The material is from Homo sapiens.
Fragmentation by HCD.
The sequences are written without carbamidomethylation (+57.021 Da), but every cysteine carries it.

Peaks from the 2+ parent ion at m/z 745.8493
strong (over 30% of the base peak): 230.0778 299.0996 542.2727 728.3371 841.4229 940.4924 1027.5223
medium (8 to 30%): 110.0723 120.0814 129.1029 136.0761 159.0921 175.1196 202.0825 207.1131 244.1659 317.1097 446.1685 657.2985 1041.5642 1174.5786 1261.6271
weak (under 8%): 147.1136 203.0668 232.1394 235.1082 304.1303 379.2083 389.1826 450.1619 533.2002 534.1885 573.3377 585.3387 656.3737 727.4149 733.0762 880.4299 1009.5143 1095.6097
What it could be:
1) NDSFSVIADYFGR	very high, 99%
Modifications: none
Molecular formula: C67H95N17O22
Calculated monoisotopic mass: 1489.6838 Da
Bonds covered: 11 of 12
From protein: Vacuolar protein sorting-associated protein 11 homolog (VPS11, Q9H270)
Neutral mass: 1489.684 Da
Stretches of unproven order: N1-D2
Matched peaks: 841.4229 is y7 | 1027.5223 is y9 | 728.3371 is y6 | 230.0778 is b2 | 299.0996 is b3-H2O | 542.2727 is y4 | 940.4924 is y8 | 1174.5786 is y10 | 120.0814 is immonium F | 657.2985 is y5 | 1261.6271 is y11 | 317.1097 is b3 | 136.0761 is immonium Y | 207.1131 is int SF-CO | 202.0825 is a2 | 175.1196 is y1 | 446.1685 is b4-H2O | 232.1394 is y2 | 235.1082 is int SF | 534.1885 is b5-NH3 | 379.2083 is y3 | 203.0668 is int DS | 1009.5143 is y9-H2O | 533.2002 is b5-H2O